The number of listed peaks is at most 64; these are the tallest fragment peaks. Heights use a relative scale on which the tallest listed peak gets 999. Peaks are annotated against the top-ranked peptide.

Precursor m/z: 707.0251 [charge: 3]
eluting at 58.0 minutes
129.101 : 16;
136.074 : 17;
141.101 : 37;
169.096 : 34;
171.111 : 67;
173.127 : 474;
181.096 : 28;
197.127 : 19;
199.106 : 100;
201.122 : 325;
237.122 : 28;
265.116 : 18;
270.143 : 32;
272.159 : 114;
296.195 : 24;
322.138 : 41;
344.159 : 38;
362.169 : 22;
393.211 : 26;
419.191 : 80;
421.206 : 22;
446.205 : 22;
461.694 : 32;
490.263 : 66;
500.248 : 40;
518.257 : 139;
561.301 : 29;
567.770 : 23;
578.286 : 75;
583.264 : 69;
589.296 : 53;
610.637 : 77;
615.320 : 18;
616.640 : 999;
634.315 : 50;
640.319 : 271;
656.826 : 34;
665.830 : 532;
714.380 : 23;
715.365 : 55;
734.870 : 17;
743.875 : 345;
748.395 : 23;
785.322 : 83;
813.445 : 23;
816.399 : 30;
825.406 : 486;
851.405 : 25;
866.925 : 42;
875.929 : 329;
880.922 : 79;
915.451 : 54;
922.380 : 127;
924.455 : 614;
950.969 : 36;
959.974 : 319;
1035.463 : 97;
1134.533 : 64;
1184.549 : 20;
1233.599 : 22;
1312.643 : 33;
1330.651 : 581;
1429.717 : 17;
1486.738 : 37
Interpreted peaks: 129.101 y(1)-H2O, 136.074 imm(Y), 141.101 int. AP-CO, 169.096 int. AP, 171.111 int. PT-CO, 173.127 a(2), 181.096 int. PT-H2O, 197.127 int. VP, 199.106 int. PT, 201.122 b(2), 237.122 int. TY-CO, 265.116 int. TY, 270.143 int. APT, 272.159 b(3), 296.195 int. VPV, 322.138 int. TYG, 344.159 int. PTY-H2O, 362.169 int. PTY, 419.191 int. PTYG, 421.206 int. TYGV, 446.205 y(3), 461.694 y(7) 2+, 518.257 int. PTYGV, 567.770 y(9) 2+, 583.264 y(4), 616.640 y(16) 3+, 640.319 y(17) 3+, 656.826 y(11)-H2O 2+, 665.830 y(11) 2+, 715.365 y(12) 2+, 734.870 y(13)-H2O 2+, 743.875 y(13) 2+, 785.322 y(6), 816.399 y(14)-H2O 2+, 825.406 y(14) 2+, 866.925 y(15)-H2O 2+, 875.929 y(15) 2+, 915.451 y(16)-H2O 2+, 922.380 y(7), 924.455 y(16) 2+, 950.969 y(17)-H2O 2+, 959.974 y(17) 2+, 1035.463 y(8), 1134.533 y(9), 1233.599 y(10), 1312.643 y(11)-H2O, 1330.651 y(11), 1429.717 y(12), 1486.738 y(13)
Matches:
  SIAPTYGVPVVLHSDHC[Nethylmaleimide]AK (high)
Formula: C95H147N25O28S
Explained intensity: 92%
Backbone bonds with an ion: 14 of 18
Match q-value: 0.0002
Measured neutral mass: 2118.053 Da

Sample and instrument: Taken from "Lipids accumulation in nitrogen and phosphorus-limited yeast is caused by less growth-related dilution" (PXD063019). Species listed for the study: Yarrowia lipolytica and Rhodotorula toruloides. Sample details: strain: IFO0880; material: cells; method: label-free data-dependent acquisition, Orbitrap Fusion Lumos. Protein digestion was performed with trypsin. Peptide fragmentation: HCD.